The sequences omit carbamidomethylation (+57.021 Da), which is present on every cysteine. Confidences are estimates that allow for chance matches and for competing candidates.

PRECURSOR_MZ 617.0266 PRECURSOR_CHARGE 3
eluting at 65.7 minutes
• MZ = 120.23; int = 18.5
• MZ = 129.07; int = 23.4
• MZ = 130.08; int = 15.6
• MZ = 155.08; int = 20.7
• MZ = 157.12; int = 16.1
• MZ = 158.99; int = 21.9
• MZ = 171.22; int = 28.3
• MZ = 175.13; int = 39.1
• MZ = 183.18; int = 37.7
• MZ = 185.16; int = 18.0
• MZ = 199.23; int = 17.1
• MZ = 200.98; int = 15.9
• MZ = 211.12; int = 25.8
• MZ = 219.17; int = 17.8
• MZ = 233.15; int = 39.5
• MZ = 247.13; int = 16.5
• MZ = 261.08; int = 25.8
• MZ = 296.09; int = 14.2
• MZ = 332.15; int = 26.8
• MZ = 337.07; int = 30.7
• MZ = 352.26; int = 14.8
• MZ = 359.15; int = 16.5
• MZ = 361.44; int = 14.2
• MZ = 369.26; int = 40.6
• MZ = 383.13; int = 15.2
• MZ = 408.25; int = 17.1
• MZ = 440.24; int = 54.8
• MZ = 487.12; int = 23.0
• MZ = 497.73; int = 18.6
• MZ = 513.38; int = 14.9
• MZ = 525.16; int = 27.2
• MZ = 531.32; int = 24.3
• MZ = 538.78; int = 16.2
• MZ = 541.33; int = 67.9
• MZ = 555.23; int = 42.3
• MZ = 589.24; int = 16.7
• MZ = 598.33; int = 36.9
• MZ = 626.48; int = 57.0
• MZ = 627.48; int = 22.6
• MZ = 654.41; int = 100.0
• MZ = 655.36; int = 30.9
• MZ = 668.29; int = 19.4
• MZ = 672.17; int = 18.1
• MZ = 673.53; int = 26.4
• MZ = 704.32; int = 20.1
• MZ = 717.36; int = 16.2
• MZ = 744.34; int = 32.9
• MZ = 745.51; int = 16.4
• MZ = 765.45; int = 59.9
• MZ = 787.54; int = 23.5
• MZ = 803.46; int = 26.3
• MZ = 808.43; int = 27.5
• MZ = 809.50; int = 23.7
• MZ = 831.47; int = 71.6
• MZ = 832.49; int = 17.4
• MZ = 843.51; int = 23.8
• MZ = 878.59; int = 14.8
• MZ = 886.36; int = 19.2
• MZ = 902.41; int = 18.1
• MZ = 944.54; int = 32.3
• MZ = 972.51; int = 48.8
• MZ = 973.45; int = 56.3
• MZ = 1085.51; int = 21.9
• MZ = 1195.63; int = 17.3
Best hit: RLVTAIPGPISQELQAR
Confidence in the match: 99%
PTMs: none | Formula: C81H141N25O24 | Monoisotopic mass: 1848.0581 Da | Precursor error: -0.1 ppm | Explained intensity: 34% | Backbone bonds with an ion: 8 of 16 | Source protein: 4-aminobutyrate aminotransferase (gabT, I7FWM6) | Organism: Mycolicibacterium smegmatis | Measured neutral mass: 1848.058 Da
Labelled peaks: 654.41 is b6; 831.47 is y7; 541.33 is b5; 369.26 is b3; 175.13 is y1; 598.33 is y11++; 744.34 is y6; 944.54 is y8; 655.36 is b6 isotope; 808.43 is b8; 129.07 is a1; 185.16 is b3++; 832.49 is y7 isotope; 1195.63 is y11; 745.51 is y6 isotope; 157.12 is y1-H2O; 513.38 is a5; 352.26 is b3-NH3

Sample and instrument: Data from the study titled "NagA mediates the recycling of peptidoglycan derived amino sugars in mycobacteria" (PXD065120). The origin of the sample is Mycolicibacterium smegmatis. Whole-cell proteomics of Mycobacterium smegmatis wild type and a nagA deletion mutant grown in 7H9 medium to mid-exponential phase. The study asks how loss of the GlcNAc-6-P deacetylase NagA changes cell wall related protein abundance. Conditions of this sample: material: whole cells; medium: Middlebrook 7H9; time: mid-exponential phase (OD600 0.8); genotype: nagA deletion mutant. Peptides were produced with trypsin as the protease. Data acquired on Orbitrap Fusion. Expect fragment mass errors of up to 0.5 m/z.